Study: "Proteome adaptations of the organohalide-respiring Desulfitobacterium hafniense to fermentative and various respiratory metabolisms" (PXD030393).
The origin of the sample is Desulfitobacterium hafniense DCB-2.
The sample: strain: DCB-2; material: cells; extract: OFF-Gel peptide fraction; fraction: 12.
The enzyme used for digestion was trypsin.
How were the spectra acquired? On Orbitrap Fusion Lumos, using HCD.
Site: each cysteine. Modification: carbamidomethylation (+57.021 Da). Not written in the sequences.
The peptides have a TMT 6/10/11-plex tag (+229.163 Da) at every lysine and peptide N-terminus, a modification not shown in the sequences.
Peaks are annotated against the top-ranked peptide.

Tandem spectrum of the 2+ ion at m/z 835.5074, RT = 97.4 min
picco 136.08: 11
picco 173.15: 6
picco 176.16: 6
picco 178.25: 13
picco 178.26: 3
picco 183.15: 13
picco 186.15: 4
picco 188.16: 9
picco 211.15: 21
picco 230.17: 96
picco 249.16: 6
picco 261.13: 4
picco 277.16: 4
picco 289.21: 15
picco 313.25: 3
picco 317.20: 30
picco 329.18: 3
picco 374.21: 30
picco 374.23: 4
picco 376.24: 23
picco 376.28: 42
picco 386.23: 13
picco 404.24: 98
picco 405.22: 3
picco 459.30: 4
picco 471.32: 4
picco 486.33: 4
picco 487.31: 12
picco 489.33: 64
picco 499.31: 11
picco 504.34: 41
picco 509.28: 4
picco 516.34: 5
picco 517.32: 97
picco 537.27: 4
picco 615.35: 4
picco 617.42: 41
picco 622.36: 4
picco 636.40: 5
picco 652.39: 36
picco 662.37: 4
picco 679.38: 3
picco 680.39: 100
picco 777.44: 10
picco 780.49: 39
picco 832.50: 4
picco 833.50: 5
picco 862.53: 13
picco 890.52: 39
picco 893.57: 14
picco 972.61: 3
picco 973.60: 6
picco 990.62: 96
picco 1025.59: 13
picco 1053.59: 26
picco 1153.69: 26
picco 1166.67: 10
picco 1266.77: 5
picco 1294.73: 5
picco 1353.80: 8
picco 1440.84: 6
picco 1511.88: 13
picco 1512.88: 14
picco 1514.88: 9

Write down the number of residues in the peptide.
10 residues in total.

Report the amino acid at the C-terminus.
Lysine, i.e. K.

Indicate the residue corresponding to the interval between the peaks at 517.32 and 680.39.
Measured gap 163.07 versus residue mass 163.06: a match to tyrosine (Y).

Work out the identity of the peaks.
376.28 y1, 504.34 y2, 617.42 y3, 780.49 y4, 893.57 y5, 990.62 y6, 1153.69 y7, 1266.77 y8, 1353.80 y9, 317.20 b1, 404.24 b2, 517.32 b3, 680.39 b4, 777.44 b5, 890.52 b6, 1053.59 b7, 1166.67 b8, 1294.73 b9, 486.33 y2-H2O, 487.31 y2-NH3, 973.60 y6-NH3, 386.23 b2-H2O, 499.31 b3-H2O, 662.37 b4-H2O, 289.21 a1, 376.24 a2, 489.33 a3, 652.39 a4, 862.53 a6, 1025.59 a7, 183.15 internal PL-CO, 211.15 internal PL, 249.16 internal IY-CO, 261.13 internal YP, 277.16 internal IY, 374.21 internal IYP, 405.22 internal YLQ, 537.27 internal YPLY, 615.35 internal PLYLQ, 136.08 Y immonium, 230.17 whole tag

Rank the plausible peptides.
SSIYPLYLQK - 99%

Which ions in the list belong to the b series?
b1, b2, b3, b4, b5, b6, b7, b8 and b9.

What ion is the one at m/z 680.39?
m/z 680.39 represents b4, namely the first 4 residues (SSIY), charge 1+.

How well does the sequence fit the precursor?
The computed m/z is 835.5001; the error is therefore +8.7 ppm.

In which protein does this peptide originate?
DUF2200 domain-containing protein (Dhaf_2891, B8FYJ1), residues 12 to 21.